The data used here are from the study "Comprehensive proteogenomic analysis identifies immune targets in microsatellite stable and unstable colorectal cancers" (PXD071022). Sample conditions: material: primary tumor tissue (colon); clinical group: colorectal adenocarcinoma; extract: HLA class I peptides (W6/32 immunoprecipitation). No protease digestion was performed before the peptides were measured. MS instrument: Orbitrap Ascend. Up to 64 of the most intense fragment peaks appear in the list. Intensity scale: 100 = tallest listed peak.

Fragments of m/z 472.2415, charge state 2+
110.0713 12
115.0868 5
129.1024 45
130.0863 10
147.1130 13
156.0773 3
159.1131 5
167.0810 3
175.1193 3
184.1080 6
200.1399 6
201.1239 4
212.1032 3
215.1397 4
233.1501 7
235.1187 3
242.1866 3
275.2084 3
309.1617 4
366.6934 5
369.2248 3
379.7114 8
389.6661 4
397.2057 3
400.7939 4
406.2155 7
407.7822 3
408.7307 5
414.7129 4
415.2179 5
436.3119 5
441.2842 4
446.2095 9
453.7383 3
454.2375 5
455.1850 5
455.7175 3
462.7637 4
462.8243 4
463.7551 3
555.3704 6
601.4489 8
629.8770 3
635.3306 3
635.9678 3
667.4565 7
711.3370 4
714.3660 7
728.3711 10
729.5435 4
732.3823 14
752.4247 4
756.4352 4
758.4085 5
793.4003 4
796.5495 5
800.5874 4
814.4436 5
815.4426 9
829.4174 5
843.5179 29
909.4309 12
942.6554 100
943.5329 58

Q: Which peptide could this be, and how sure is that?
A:
  NPPHGAHTL (confident)

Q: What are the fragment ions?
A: 732.3823 is y7 | 110.0713 is immonium H | 446.2095 is b4 | 714.3660 is y7-H2O | 406.2155 is y8-H2O^2+ | 233.1501 is y2 | 184.1080 is a2 | 829.4174 is y8 | 415.2179 is y8^2+ | 366.6934 is y7^2+ | 215.1397 is y2-H2O | 309.1617 is b3 | 711.3370 is b7 | 212.1032 is b2 | 635.3306 is y6

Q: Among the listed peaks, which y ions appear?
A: y2, y6, y7 and y8.

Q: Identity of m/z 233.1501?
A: The signal at m/z 233.1501 corresponds to y2, namely the last 2 residues (TL), charge 1+.

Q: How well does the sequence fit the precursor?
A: The calculated m/z is 472.2409, so the error is +1.4 ppm.

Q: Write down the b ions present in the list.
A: b2, b3, b4 and b7.